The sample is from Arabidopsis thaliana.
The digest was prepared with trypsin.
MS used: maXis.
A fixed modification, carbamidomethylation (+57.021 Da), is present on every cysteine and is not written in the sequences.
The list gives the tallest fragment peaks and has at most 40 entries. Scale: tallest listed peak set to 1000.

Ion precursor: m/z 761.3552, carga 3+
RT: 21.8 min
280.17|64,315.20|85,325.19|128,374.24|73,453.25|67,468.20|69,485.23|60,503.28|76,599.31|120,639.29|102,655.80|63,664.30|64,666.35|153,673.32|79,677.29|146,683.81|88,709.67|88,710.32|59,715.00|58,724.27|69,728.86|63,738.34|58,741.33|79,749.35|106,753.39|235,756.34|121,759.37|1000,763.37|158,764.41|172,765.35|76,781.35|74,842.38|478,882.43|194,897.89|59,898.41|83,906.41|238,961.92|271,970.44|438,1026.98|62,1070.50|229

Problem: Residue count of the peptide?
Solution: The peptide has 21 residues.

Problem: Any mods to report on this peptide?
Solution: No, nothing to report.

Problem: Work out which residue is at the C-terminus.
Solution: Lysine [K].

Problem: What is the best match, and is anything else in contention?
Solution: AASLQQGGDKNDSQESYEVQK
ID confidence: firm, 99%
Lower-ranked matches: n/a

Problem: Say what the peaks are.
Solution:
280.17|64 unassigned,315.20|85 unassigned,325.19|128 b4-H2O,374.24|73 y3,453.25|67 b5-H2O,468.20|69 unassigned,485.23|60 unassigned,503.28|76 y4,599.31|120 b6,639.29|102 unassigned,655.80|63 unassigned,664.30|64 unassigned,666.35|153 y5,673.32|79 unassigned,677.29|146 unassigned,683.81|88 unassigned,709.67|88 unassigned,710.32|59 unassigned,715.00|58 unassigned,724.27|69 unassigned,728.86|63 unassigned,738.34|58 unassigned,741.33|79 unassigned,749.35|106 unassigned,753.39|235 y6,756.34|121 b15-H2O²⁺,759.37|1000 unassigned,763.37|158 unassigned,764.41|172 unassigned,765.35|76 b15²⁺,781.35|74 unassigned,842.38|478 y15²⁺,882.43|194 y7,897.89|59 y16-NH3²⁺,898.41|83 unassigned,906.41|238 y16²⁺,961.92|271 y17-NH3²⁺,970.44|438 y17²⁺,1026.98|62 y18²⁺,1070.50|229 y19²⁺